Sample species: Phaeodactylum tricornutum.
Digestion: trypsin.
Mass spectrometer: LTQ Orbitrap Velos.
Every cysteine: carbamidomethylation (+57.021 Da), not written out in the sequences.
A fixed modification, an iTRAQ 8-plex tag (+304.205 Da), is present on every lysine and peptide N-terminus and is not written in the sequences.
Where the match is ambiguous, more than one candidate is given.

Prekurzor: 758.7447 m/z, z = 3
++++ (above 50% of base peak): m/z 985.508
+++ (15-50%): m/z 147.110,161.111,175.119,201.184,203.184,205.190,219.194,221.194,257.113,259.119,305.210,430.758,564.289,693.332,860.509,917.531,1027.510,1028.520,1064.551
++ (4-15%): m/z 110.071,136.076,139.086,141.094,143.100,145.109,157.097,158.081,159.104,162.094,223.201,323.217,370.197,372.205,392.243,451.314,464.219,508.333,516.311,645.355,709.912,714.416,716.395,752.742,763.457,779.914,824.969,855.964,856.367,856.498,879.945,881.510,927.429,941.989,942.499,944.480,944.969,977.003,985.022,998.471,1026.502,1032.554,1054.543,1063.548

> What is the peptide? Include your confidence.
SGDEYAAQKAEEVLR - 0.99

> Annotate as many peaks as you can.
y1 175.119
y4 516.311
y5 645.355
y6 716.395
y10^2+ 709.912
y12^2+ 855.964
y14^2+ 941.989
b1 392.243
b3 564.289
b4 693.332
b6 927.429
b7 998.471
b9^2+ 779.914
b11^2+ 879.945
b12^2+ 944.480
b13-NH3^2+ 985.508
prec-H2O^3+ 752.742
Y immonium 136.076
intact tag 305.210
y14^2+ iso1 942.499

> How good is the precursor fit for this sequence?
The calculated m/z comes out at 758.7444, for an error of +0.4 ppm.